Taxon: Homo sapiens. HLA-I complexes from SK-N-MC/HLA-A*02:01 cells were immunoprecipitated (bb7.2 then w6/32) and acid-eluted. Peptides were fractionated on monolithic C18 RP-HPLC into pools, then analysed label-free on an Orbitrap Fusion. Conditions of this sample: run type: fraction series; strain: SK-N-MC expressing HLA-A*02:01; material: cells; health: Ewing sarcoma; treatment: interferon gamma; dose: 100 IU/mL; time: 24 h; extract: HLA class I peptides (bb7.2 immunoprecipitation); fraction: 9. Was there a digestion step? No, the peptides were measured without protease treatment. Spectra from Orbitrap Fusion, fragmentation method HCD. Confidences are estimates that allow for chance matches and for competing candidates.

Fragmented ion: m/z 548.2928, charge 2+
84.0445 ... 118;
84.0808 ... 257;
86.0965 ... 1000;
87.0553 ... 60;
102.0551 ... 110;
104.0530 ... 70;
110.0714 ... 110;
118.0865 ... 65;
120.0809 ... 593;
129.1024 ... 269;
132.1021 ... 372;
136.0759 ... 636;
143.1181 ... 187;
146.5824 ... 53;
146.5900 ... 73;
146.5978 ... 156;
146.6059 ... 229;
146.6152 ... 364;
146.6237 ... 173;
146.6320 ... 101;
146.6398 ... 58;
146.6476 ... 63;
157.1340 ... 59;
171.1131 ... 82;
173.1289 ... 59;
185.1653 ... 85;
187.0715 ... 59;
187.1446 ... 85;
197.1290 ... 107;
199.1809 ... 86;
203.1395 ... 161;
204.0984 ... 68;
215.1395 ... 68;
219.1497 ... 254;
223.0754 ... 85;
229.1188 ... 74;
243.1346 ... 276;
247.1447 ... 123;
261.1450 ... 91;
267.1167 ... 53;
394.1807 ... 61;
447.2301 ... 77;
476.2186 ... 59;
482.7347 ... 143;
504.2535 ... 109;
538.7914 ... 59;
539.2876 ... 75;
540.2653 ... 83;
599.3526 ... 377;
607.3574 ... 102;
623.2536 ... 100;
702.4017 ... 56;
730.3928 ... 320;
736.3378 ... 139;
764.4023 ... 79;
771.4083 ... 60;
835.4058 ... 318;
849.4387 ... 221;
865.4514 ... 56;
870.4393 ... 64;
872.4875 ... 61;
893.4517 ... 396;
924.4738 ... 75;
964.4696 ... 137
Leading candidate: FVM[Oxidation]KELEAL
How sure: 98%
Formula: C50H82N10O15S | Mass error: +2.6 ppm | Matched intensity: 40% | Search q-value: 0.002 | Precursor neutral mass: 1094.571 Da | Residues whose order the peaks leave open: F1-V2, K4-L6
Peak identities: imm E-H2O 84.0445, imm K-NH3 84.0808, imm L/I 86.0965, imm E 102.0551, imm M 104.0530, imm F 120.0809, y1 132.1021, y2 203.1395, a2 219.1497, b2 247.1447, b3 394.1807, b7^2 447.2301, p-H2O^2 539.2876, y6 702.4017, b6 764.4023, y7 849.4387, a7 865.4514, b7 893.4517